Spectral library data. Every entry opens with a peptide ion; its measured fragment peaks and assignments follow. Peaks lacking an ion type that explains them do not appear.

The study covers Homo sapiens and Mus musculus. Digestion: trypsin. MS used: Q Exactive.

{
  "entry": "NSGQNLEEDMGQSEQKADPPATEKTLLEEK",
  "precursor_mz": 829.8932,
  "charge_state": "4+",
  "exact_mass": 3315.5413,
  "peakList": {"228.134": [5, "int. NL"], "242.076": [2, "b3-NH3"], "243.109": [9, "int. QN"], "243.133": [2, "int. LE"], "258.143": [5, "y2-H2O"], "259.105": [4, "b3"], "273.118": [3, "int. SGQ"], "276.155": [6, "y2"], "300.128": [4, "int. GQN"], "315.165": [2, "int. KAD"], "369.151": [2, "b4-H2O"], "370.135": [4, "b4-NH3"], "374.118": [2, "int. EED"], "387.157": [6, "b4"], "405.194": [2, "y3"], "413.213": [6, "int. GQNL"], "443.224": [2, "int. QKAD"], "484.178": [6, "b5-NH3"], "501.204": [4, "b5"], "518.284": [3, "y4"], "597.261": [5, "b6-NH3"], "614.286": [4, "b6"], "629.848": [6, "y11++"], "631.366": [2, "y5"], "669.369": [8, "y12-H2O++"], "672.014": [2, "y18+++"], "678.373": [100, "y12++"], "732.414": [6, "y6"], "733.708": [3, "y20+++"], "735.879": [2, "y13++"], "777.388": [2, "y21+++"], "777.721": [4, "y21+++ 13C"], "815.731": [3, "y22+++"], "816.063": [6, "y22+++ 13C"], "835.447": [2, "y15++"], "858.751": [6, "y23+++"], "860.516": [3, "y7"], "901.761": [7, "y24+++"], "939.460": [4, "y25+++"], "989.551": [3, "y8"], "1007.515": [4, "y18++"], "1100.060": [8, "y20++"], "1161.636": [3, "y10"], "1165.574": [3, "y21++"], "1223.087": [4, "y22++"], "1258.688": [9, "y11"], "1352.138": [5, "y24++"], "1355.740": [25, "y12"]}
}
Assignment confidence: 0.99

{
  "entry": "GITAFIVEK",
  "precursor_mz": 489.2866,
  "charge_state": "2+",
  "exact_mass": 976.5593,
  "peakList": {"72.081": [8, "immonium V"], "74.060": [12, "immonium T"], "84.045": [6, "immonium E-H2O"], "84.081": [12, "immonium K-NH3"], "86.097": [73, "immonium L/I"], "102.055": [6, "immonium E"], "120.080": [13, "immonium F"], "129.102": [19, "y1-H2O"], "130.086": [7, "y1-NH3"], "143.118": [100, "a2"], "145.097": [13, "int. TA-CO"], "147.112": [13, "y1"], "155.082": [3, "int. TA-H2O"], "171.112": [23, "b2"], "173.092": [13, "int. TA"], "185.165": [2, "int. IV-CO"], "187.143": [6, "int. IT-CO"], "197.128": [3, "int. IT-H2O"], "201.123": [2, "int. VE-CO"], "213.160": [1, "int. IV"], "215.139": [5, "int. IT"], "219.112": [2, "int. AF"], "229.118": [2, "int. VE"], "233.163": [3, "int. FI-CO"], "254.149": [7, "b3-H2O"], "258.145": [7, "y2-H2O"], "261.160": [6, "int. FI"], "272.160": [4, "b3"], "276.155": [11, "y2"], "302.150": [1, "int. TAF-H2O"], "320.159": [15, "int. TAF"], "325.186": [3, "b4-H2O"], "332.198": [5, "int. AFI"], "360.230": [2, "int. FIV"], "375.223": [17, "y3"], "431.268": [1, "int. AFIV"], "433.242": [6, "int. ITAF"], "472.253": [2, "b5-H2O"], "480.279": [4, "precursor-H2O++"], "635.377": [15, "y5"], "706.414": [10, "y6"], "807.459": [18, "y7"]}
}
Assignment confidence: 0.99